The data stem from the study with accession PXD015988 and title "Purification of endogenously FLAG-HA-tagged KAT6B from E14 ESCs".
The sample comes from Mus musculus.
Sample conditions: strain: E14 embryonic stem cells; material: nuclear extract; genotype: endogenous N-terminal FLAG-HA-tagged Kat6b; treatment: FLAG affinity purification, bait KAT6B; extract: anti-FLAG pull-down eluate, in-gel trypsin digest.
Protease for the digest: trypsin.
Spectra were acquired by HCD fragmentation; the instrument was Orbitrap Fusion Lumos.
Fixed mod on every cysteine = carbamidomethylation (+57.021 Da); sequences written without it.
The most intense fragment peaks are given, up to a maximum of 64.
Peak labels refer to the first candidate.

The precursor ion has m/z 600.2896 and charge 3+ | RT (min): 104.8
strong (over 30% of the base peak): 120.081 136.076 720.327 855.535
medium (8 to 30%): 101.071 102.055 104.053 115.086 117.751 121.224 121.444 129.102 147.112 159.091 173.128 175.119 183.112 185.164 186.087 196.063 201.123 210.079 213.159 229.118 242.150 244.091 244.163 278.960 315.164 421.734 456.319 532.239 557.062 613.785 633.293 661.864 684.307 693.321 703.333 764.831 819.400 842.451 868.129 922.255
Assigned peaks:
101.071  imm(Q)
102.055  imm(E)
120.081  imm(F)
175.119  y1
186.087  b2
532.239  y4
633.293  y5
720.327  y6
819.400  y7
First choice: GQFCVFQLVSTENNR
Chance of being right: 0.90
PTMs: only the fixed ones | Molecular formula: C77H119N23O25S | Calculated mass: 1797.8468 Da | Precursor error: +0.1 ppm | Explained intensity: 37% | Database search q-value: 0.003 | Source protein: Nuclear pore complex protein Nup160 (Nup160, Q9Z0W3) | Protein's organism: Mus musculus | Residues whose order the peaks leave open: G1-Q2, F3-L8, E12-N14